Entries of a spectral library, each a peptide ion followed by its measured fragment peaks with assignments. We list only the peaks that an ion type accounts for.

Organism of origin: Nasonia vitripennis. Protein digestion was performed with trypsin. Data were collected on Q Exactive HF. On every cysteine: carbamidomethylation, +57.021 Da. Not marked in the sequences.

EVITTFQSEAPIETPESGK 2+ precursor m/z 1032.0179
[201.12,17.6%] a2+
[204.13,5.3%] y2+
[211.11,6.1%] b2-H2O+
[215.14,7.3%] int. IT
[229.12,36.8%] b2+
[276.13,8.2%] int. FQ
[291.17,17.3%] y3+
[324.19,8.4%] b3-H2O+
[342.20,16.7%] b3+
[377.18,6.1%] int. TFQ
[425.24,17.4%] b4-H2O+
[443.25,9.7%] b4+
[478.23,6.6%] int. TTFQ
[499.25,7.0%] y5-H2O+
[517.26,100.0%] y5+
[526.29,21.4%] b5-H2O+
[600.30,6.0%] y6-H2O+
[618.31,46.6%] y6+
[673.36,10.8%] b6-H2O+
[691.37,5.0%] b6+
[747.35,25.7%] y7+
[860.43,4.8%] y8+
[939.48,7.7%] y9-H2O+
[957.49,99.2%] y9+
[1028.52,47.9%] y10+
[1106.53,6.5%] b10+
[1139.55,5.8%] y11-H2O+
[1157.57,21.9%] y11+
[1244.60,53.2%] y12+
[1354.65,7.8%] y13-H2O+
[1355.64,22.2%] y13-NH3+
[1372.66,23.6%] y13+
[1519.73,28.7%] y14+
[1620.76,16.1%] y15+
[1721.82,12.5%] y16+
Confidence: confident

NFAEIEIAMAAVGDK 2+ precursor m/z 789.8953
[120.08,36.8%] imm. F
[129.10,15.4%] y1-H2O+
[130.09,7.9%] y1-NH3+
[147.11,9.5%] y1+
[173.09,6.2%] int. AE-CO
[201.09,16.0%] int. AE
[215.14,6.7%] int. EI-CO
[234.12,100.0%] a2+
[243.13,7.9%] int. EI
[245.09,11.8%] b2-NH3+
[262.12,87.5%] b2+
[314.17,9.8%] int. AEI
[315.14,6.5%] b3-H2O+
[316.13,16.7%] b3-NH3+
[319.16,24.9%] y3+
[333.16,64.0%] b3+
[345.16,6.8%] int. AMAA
[348.15,7.5%] int. FAE
[418.23,23.5%] y4+
[443.21,6.1%] int. AEIE
[462.20,39.7%] b4+
[489.27,28.6%] y5+
[560.30,27.4%] y6+
[575.28,6.2%] b5+
[691.34,32.5%] y7+
[704.32,8.5%] b6+
[762.38,49.4%] y8+
[875.46,42.7%] y9+
[986.50,5.9%] y10-H2O+
[1004.50,66.7%] y10+
[1117.59,39.0%] y11+
[1246.63,32.6%] y12+
Confidence: confident

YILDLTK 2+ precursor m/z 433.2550
[84.08,6.1%] imm. K-NH3
[86.10,59.7%] imm. L/I
[88.04,2.5%] imm. D
[129.10,12.6%] y1-H2O+
[130.09,3.8%] y1-NH3+
[136.08,100.0%] imm. Y
[147.11,12.1%] y1+
[187.14,1.1%] int. LT-CO
[201.12,1.8%] int. LD-CO
[215.14,4.0%] int. LT
[229.12,4.6%] int. LD
[230.12,1.0%] y4-NH3++
[230.15,3.8%] y2-H2O+
[248.16,15.1%] y2+
[249.16,68.7%] a2+
[277.15,8.7%] b2+
[342.20,8.5%] int. ILD
[361.24,11.6%] y3+
[443.25,3.9%] int. LDLT
[476.27,9.2%] y4+
[571.35,1.1%] y5-H2O+
[589.35,41.1%] y5+
[702.44,6.3%] y6+
Confidence: confident